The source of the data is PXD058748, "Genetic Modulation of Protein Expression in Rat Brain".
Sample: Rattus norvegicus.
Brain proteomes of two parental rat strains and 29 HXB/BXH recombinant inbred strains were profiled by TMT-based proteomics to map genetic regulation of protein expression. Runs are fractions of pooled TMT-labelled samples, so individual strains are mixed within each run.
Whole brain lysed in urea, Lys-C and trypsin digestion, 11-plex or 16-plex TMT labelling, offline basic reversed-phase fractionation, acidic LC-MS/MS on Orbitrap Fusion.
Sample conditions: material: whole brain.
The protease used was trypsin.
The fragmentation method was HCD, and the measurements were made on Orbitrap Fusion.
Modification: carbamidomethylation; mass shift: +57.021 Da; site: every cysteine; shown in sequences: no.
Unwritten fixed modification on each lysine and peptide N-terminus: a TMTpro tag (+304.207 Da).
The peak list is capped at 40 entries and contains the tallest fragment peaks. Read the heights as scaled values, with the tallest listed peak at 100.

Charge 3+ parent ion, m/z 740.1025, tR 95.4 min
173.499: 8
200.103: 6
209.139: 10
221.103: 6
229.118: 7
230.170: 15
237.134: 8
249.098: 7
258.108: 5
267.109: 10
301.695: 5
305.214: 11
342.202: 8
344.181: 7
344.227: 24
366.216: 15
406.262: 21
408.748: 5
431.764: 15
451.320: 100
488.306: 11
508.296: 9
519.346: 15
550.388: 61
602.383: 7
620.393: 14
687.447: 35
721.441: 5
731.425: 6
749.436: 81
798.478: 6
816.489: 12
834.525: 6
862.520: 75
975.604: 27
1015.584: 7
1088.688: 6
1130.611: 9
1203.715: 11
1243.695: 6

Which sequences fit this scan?
- TLTELILDAQEHVK 0.99

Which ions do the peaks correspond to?
200.103 [internal-AQ], 209.139 [internal-HV-CO], 229.118 [internal-LD], 237.134 [internal-HV], 249.098 [internal-EH-H2O], 258.108 [internal-QE], 267.109 [internal-EH], 305.214 [cleaved tag], 342.202 [internal-ILD], 344.181 [internal-LTE], 344.227 [y3++], 406.262 [b1], 408.748 [y4++], 451.320 [y1], 508.296 [y6++], 519.346 [b2], 550.388 [y2], 602.383 [b3-H2O], 620.393 [b3], 687.447 [y3], 721.441 [a4], 731.425 [b4-H2O], 749.436 [b4], 798.478 [y4-H2O], 816.489 [y4], 834.525 [a5], 862.520 [b5], 975.604 [b6], 1015.584 [y6], 1088.688 [b7], 1130.611 [y7], 1203.715 [b8], 1243.695 [y8]